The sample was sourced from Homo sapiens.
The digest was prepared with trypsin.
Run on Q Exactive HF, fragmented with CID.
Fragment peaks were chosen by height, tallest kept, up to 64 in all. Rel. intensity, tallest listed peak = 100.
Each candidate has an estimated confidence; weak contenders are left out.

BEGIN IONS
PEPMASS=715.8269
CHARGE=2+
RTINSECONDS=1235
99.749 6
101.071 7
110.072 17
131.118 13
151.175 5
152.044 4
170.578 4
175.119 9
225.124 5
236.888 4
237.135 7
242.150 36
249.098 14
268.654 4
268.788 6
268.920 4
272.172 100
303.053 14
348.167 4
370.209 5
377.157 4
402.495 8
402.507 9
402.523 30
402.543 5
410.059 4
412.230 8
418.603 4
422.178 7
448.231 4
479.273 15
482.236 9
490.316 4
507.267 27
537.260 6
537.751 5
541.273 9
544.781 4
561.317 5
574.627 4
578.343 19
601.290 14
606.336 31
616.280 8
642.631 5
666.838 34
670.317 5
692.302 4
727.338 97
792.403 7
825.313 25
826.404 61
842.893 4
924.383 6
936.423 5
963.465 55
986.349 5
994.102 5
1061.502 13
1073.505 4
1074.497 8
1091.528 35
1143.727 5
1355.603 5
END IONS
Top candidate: IQQHVGEEAS[Phospho]PR, confident, 99%
Modified residues: phosphorylation on S10
Elemental formula: C56H92N19O23P
Error: +2.9 ppm
Matched intensity: 71%
Cleavages seen: 7 of 11
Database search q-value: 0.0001
Protein's organism: Homo sapiens
Precursor neutral mass: 1429.639 Da
Marked peaks: 175.119 -> y1, 272.172 -> y2, 825.313 -> y7, 924.383 -> y8, 242.150 -> b2, 370.209 -> b3, 507.267 -> b4, 606.336 -> b5, 792.403 -> b7, 412.230 -> y4-H3PO4, 541.273 -> y5-H3PO4, 670.317 -> y6-H3PO4, 727.338 -> y7-H3PO4, 826.404 -> y8-H3PO4, 963.465 -> y9-H3PO4, 482.236 -> y9-H3PO4 2+, 1091.528 -> y10-H3PO4, 225.124 -> b2-NH3, 1061.502 -> b10-H3PO4, 479.273 -> a4, 578.343 -> a5, 666.838 -> precursor-H3PO4 2+, 237.135 -> int. HV, 101.071 -> immonium Q, 110.072 -> immonium H